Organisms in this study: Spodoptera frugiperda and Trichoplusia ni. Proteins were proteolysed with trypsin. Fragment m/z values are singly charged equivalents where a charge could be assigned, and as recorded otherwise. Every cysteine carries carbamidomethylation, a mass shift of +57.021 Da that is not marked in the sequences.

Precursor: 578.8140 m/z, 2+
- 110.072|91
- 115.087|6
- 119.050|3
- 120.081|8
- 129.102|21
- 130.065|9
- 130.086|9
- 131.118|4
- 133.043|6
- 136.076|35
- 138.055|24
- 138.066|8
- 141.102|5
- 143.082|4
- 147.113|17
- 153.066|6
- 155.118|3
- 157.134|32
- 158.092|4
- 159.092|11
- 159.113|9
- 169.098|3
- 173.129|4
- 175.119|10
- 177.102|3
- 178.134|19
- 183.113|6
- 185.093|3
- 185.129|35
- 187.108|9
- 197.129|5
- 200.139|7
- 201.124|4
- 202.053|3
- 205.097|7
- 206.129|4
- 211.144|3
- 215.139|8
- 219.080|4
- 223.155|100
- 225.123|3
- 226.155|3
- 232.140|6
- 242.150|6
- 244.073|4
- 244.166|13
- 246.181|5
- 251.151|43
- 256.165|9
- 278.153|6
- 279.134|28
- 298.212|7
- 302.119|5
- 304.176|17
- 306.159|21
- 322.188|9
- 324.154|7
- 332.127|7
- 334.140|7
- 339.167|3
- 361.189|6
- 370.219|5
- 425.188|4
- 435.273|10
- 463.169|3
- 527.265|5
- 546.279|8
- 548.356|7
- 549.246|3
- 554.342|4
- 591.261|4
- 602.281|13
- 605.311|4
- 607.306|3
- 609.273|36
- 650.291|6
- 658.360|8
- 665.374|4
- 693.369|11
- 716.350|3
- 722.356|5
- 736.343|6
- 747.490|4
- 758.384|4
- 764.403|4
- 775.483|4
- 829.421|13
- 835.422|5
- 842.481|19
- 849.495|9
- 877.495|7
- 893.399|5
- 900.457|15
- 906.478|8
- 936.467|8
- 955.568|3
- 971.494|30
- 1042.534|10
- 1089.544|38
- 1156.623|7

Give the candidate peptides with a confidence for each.
HIAIIPSM[+15.9949]MK
Estimated probability: 0.95

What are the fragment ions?
mz,ion
110.072,Imm-H
129.102,y1-H2O+
130.086,y1-NH3+
147.113,y1+
223.155,a2+
251.151,b2+
278.153,y2+
298.212,int IAI
304.176,b3-H2O+
322.188,b3+
332.127,int PSM[+15.9949]
361.189,y3-CH4SO+
425.188,y3+
435.273,b4+
463.169,int PSM[+15.9949]M
548.356,b5+
591.261,y5-H2O+
609.273,y5+
658.360,y6-CH4SO+
722.356,y6+
842.481,y8-CH4SO+
906.478,y8+
955.568,y9-CH4SO+
1156.623,precursor+

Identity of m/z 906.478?
m/z 906.478 is y8+: the last 8 residues (AIIPSMMK), charge 1+.

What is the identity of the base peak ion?
The peak at m/z 223.155 is assigned to a2+, which represents the first 2 residues (HI), charge 1+, minus CO.